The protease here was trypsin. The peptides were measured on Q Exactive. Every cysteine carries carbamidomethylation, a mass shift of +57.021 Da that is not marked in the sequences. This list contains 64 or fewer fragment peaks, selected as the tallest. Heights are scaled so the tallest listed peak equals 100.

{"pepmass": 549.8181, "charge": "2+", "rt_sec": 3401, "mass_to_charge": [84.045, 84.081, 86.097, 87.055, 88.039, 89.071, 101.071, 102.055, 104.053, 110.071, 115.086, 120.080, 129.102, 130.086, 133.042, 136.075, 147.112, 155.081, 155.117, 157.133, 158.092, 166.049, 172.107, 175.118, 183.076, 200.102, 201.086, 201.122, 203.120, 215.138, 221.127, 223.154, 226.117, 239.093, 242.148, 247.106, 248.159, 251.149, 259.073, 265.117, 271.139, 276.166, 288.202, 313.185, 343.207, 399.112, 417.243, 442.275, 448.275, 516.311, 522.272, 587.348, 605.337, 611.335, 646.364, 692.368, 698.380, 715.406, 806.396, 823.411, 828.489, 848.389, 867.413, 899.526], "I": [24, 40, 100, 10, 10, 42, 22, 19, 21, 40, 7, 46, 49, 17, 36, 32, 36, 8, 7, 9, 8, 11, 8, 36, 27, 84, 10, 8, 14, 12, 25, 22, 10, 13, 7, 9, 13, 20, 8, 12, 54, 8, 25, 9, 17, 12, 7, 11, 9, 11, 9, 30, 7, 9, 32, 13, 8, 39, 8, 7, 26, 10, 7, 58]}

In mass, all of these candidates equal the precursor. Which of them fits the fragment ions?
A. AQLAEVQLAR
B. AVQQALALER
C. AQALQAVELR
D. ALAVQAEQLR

C, AQALQAVELR.

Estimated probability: 0.99
Fragment annotation:
86.097 imm. L/I
200.102 b2
899.526 y8
271.139 b3
715.406 y6
175.118 y1
587.348 y5
183.076 b2-NH3
828.489 y7
288.202 y2
84.045 imm. E-H2O
101.071 imm. Q
102.055 imm. E
516.311 y4
313.185 internal-QAL
172.107 a2
698.380 y6-NH3
158.092 y1-NH3
417.243 y3